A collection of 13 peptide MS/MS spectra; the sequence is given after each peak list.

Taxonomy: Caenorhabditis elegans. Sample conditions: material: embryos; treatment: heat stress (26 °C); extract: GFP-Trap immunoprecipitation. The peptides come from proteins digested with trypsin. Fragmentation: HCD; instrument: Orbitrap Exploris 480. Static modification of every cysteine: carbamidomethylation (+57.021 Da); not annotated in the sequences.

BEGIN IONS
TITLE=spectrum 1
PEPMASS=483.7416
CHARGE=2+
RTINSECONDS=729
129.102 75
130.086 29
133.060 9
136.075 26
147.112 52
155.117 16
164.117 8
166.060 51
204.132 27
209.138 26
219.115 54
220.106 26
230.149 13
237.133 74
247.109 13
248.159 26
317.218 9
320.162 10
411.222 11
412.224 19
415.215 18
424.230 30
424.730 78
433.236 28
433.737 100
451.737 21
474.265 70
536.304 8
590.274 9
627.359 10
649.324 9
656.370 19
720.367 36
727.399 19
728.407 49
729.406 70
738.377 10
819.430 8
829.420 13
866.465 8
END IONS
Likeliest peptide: M[Oxidation]VANM[Oxidation]AIGK
Confidence: high, 99%
Marked peaks: 147.112 y(1), 204.132 y(2), 317.218 y(3), 649.324 y(6), 720.367 y(7), 819.430 y(8), 247.109 b(2), 129.102 y(1)-H2O, 130.086 y(1)-NH3, 656.370 y(7)-CH4SO, 219.115 a(2), 451.737 parent-CH4SO^2

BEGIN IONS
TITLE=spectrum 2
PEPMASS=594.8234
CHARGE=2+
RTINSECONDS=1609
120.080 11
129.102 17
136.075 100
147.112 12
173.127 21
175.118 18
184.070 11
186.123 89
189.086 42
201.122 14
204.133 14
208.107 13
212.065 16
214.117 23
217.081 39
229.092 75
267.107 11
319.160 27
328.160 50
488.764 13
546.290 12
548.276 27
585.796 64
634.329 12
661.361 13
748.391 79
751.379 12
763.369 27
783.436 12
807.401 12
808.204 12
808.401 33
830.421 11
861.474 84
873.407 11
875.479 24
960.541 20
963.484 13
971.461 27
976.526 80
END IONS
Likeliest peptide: NNVISITSANR
Confidence: fairly high, 90%
Marked peaks: 175.118 y(1), 548.276 y(5), 661.361 y(6), 748.391 y(7), 861.474 y(8), 960.541 y(9), 229.092 b(2), 328.160 b(3), 212.065 b(2)-NH3

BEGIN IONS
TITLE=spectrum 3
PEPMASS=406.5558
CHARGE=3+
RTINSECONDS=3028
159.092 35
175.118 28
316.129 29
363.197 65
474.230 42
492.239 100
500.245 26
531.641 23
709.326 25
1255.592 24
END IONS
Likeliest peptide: LAWELLETSR
Confidence: fairly high, 90%
Marked peaks: 175.118 y(1), 363.197 y(3), 492.239 y(4), 500.245 b(4), 474.230 y(4)-H2O, 316.129 int. WE, 159.092 W immonium

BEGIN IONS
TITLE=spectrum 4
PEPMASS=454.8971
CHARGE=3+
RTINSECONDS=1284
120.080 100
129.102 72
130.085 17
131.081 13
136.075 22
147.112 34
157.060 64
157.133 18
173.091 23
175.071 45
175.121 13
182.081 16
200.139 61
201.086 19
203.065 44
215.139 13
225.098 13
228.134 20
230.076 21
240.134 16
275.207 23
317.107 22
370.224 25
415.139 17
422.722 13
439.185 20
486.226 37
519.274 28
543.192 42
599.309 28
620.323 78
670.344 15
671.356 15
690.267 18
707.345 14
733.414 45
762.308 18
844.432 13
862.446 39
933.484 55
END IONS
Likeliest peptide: SDNLAEITDEKK
Confidence: high, 99%
Marked peaks: 147.112 y(1), 275.207 y(2), 519.274 y(4), 620.323 y(5), 862.446 y(7), 933.484 y(8), 203.065 b(2), 317.107 b(3), 129.102 y(1)-H2O, 130.085 y(1)-NH3, 844.432 y(7)-H2O, 422.722 y(7)-H2O^2, 175.071 a(2)

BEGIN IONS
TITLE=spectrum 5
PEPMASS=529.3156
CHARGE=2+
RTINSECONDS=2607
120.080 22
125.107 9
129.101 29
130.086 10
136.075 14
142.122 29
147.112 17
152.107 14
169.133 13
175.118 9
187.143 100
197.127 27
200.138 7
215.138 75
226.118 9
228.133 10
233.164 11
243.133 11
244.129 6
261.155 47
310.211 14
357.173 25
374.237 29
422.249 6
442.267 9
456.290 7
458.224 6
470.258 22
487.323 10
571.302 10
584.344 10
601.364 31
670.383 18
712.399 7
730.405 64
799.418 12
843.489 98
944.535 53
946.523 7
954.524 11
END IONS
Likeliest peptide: LTLENIINK
Confidence: high, 99%
Marked peaks: 147.112 y(1), 261.155 y(2), 374.237 y(3), 487.323 y(4), 601.364 y(5), 730.405 y(6), 843.489 y(7), 422.249 y(7)^2, 944.535 y(8), 215.138 b(2), 571.302 b(5), 129.101 y(1)-H2O, 130.086 y(1)-NH3, 244.129 y(2)-NH3, 712.399 y(6)-H2O, 197.127 b(2)-H2O, 310.211 b(3)-H2O, 187.143 a(2), 200.138 int. NI-CO, 228.133 int. NI, 243.133 int. LE, 357.173 int. LEN, 458.224 int. TLEN, 470.258 int. LENI

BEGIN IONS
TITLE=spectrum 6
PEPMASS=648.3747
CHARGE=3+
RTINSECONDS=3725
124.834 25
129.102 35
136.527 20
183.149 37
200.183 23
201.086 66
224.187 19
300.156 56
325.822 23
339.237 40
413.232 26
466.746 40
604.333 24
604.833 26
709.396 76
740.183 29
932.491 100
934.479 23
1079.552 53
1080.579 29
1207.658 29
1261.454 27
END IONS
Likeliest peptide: EAVILPIKFPQLFTGNR
Confidence: fairly high, 90%
Marked peaks: 932.491 y(8), 466.746 y(8)^2, 1079.552 y(9), 1207.658 y(10), 604.333 y(10)^2, 709.396 y(12)^2, 201.086 b(2), 300.156 b(3), 413.232 b(4), 339.237 int. PIK, 604.833 y(10)^2+i

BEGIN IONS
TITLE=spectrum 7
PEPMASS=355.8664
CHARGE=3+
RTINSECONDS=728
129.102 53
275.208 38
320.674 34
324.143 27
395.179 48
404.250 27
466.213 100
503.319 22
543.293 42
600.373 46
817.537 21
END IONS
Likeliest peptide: HWAAPVEKK
Confidence: high, 99%
Marked peaks: 275.208 y(2), 404.250 y(3), 503.319 y(4), 600.373 y(5), 324.143 b(2), 395.179 b(3), 466.213 b(4), 129.102 y(1)-H2O

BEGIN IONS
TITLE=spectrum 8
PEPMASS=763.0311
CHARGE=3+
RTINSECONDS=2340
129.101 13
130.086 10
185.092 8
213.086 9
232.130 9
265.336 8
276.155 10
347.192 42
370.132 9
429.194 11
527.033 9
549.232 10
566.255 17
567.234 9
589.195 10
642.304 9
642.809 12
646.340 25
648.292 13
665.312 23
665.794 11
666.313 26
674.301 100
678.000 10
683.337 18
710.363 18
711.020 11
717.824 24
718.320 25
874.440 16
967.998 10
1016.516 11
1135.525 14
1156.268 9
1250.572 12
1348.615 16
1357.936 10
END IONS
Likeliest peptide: ESNGPVVVASPDGGM[Oxidation]DIEAVAEK
Confidence: fairly high, 90%
Marked peaks: 276.155 y(2), 347.192 y(3), 646.340 y(6), 874.440 y(8), 1135.525 y(11), 1250.572 y(12), 674.301 y(13)^2, 717.824 y(14)^2, 683.337 b(7), 129.101 y(1)-H2O, 130.086 y(1)-NH3, 642.304 y(13)-CH4SO^2, 665.312 y(13)-H2O^2, 665.794 y(13)-NH3^2, 370.132 b(4)-H2O, 566.255 b(6)-H2O, 567.234 b(6)-NH3, 666.313 b(7)-NH3, 185.092 int. SP, 213.086 int. PD, 429.194 int. DIEA, 589.195 int. PDGGM[Oxidation]D, 642.809 y(13)-CH4SO^2+i, 718.320 y(14)^2+i

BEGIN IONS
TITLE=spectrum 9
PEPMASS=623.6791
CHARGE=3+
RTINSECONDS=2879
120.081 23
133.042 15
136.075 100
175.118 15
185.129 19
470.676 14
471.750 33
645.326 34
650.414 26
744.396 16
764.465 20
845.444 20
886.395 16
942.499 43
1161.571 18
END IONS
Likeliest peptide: IPQVLVNYPTVNENLR
Confidence: fairly high, 90%
Marked peaks: 175.118 y(1), 645.326 y(5), 744.396 y(6), 845.444 y(7), 942.499 y(8), 471.750 y(8)^2, 650.414 b(6), 764.465 b(7), 136.075 Y immonium

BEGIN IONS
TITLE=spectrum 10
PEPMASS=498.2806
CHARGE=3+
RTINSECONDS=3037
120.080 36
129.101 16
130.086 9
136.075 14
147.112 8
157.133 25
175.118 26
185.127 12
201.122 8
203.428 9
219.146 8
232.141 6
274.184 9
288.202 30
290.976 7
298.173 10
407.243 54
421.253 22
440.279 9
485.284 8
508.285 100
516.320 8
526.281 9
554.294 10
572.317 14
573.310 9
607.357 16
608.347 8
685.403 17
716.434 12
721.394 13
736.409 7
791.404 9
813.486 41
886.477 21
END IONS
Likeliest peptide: KGWLSLSNVSFVR
Confidence: high, 99%
Marked peaks: 175.118 y(1), 274.184 y(2), 421.253 y(3), 508.285 y(4), 607.357 y(5), 721.394 y(6), 485.284 b(4), 572.317 b(5), 685.403 b(6), 886.477 b(8), 791.404 y(7)-NH3, 201.122 int. LS, 120.080 F immonium

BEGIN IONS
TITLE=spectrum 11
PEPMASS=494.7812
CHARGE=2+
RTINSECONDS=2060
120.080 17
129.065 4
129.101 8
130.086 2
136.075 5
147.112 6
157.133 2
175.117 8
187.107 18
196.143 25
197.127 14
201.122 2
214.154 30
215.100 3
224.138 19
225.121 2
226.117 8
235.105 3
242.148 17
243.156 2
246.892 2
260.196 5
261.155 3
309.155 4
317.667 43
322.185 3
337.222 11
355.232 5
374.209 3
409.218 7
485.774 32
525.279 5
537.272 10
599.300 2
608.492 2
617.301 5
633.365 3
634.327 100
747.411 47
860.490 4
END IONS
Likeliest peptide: QILPQSFR
Confidence: high, 99%
Marked peaks: 175.117 y(1), 322.185 y(2), 409.218 y(3), 537.272 y(4), 634.327 y(5), 317.667 y(5)^2, 747.411 y(6), 374.209 y(6)^2, 860.490 y(7), 242.148 b(2), 355.232 b(3), 617.301 y(5)-NH3, 309.155 y(5)-NH3^2, 224.138 b(2)-H2O, 225.121 b(2)-NH3, 337.222 b(3)-H2O, 214.154 a(2), 485.774 parent-H2O^2, 226.117 int. PQ, 235.105 int. SF, 120.080 F immonium

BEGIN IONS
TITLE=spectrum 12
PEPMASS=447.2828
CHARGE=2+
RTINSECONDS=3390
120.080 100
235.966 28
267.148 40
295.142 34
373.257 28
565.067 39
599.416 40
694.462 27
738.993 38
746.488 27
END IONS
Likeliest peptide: FFLLVVR
Confidence: fairly high, 95%
Marked peaks: 373.257 y(3), 599.416 y(5), 746.488 y(6), 295.142 b(2), 267.148 a(2), 120.080 F immonium

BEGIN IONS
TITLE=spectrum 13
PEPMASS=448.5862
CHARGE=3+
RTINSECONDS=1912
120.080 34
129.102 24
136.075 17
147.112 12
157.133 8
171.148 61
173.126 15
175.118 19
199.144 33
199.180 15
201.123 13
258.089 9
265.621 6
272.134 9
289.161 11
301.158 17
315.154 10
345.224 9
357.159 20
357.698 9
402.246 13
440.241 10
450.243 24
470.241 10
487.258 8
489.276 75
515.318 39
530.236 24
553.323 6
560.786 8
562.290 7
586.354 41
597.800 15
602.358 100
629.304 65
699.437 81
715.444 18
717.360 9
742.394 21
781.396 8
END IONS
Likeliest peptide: SGKPCVIISLNR
Confidence: high, 99%
Marked peaks: 175.118 y(1), 289.161 y(2), 402.246 y(3), 489.276 y(4), 602.358 y(5), 715.444 y(6), 530.236 b(5), 265.621 b(5)^2, 629.304 b(6), 315.154 b(6)^2, 742.394 b(7), 272.134 y(2)-NH3, 357.159 int. PCV, 470.241 int. PCVI